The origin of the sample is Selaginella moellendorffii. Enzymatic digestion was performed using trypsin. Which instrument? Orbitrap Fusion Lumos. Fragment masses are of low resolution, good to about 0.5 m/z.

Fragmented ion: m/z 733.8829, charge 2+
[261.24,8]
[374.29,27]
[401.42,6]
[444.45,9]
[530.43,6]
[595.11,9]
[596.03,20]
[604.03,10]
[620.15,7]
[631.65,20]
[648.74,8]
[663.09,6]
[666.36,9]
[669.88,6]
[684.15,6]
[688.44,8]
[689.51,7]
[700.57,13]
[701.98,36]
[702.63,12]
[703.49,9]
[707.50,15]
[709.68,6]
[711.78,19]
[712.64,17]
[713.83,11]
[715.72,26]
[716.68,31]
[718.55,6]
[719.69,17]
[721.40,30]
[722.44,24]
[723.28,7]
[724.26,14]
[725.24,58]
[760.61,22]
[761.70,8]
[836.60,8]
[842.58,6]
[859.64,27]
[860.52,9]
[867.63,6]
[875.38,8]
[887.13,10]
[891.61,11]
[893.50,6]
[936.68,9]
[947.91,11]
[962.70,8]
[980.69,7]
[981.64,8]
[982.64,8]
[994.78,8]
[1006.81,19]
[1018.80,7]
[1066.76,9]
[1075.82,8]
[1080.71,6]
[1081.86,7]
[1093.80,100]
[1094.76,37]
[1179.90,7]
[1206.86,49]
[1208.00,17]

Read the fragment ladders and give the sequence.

At charge 2+, a precursor m/z of 733.8829 gives a neutral mass of 1465.751 Da.

Start at 19.018 (water plus a proton) and follow the y series from the C-terminus:
y ion 401.42: +382.40 = a stretch of undetermined residues
y ion 530.43: +129.01 = E
y ion 631.65: +101.22 = T
y ion 760.61: +128.96 = E
y ion 859.64: +99.03 = V
y ion 1006.81: +147.17 = perhaps F, or M(+15.99)
y ion 1093.80: +86.99 = S
y ion 1206.86: +113.06 = L/I
MH+ minus the last y ion: 259.90 = a gap that may be E + M, or F + L/I, or L/I + M(+15.99), or P + Y (this step gives no order)

Series: b; read from: N-terminus; start: a proton (1.007):
b2 261.24: +260.23 = a gap that may be E + M, or F + L/I, or L/I + M(+15.99), or P + Y (this step gives no order)
b3 374.29: +113.05 = L/I
b ion 707.50: +333.21 = a gap that may be F + W, or M(+15.99) + W (this step gives no order)
b ion 836.60: +129.10 = E
b ion 1066.76: +230.16 = a gap that may be D + D, or E + T, or M + V (this step gives no order)
b ion 1179.90: +113.14 = L/I
From the last b ion to the whole peptide (MH+ - H2O): 268.85 = a gap that may be L/I + R (this step gives no order)

These steps get as far as {260.23}LS{147.17}VETEL{268.85}, leaving the gaps open. Any L could be I.

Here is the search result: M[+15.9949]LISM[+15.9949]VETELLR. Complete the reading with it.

The gap of 260.23 is M[+15.9949]L, calculated 260.119.
The gap of 147.17 is M[+15.9949], calculated 147.035.
The gap of 268.85 is LR, calculated 269.185.
Its calculated mass is 1465.752 Da, and the precursor gives 1465.751.

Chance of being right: 99%
Annotation:
b2: 261.24
b3: 374.29
y3: 401.42
y4: 530.43
y10-H2O++: 595.11
y10++: 604.03
y5: 631.65
b6: 707.50
precursor-H2O++: 725.24
y6: 760.61
y6 M+1: 761.70
b7: 836.60
y7-NH3: 842.58
y7: 859.64
y7 M+1: 860.52
y8: 1006.81
b9: 1066.76
y9-H2O: 1075.82
y9: 1093.80
y9 M+1: 1094.76
b10: 1179.90
y10: 1206.86
y10 M+1: 1208.00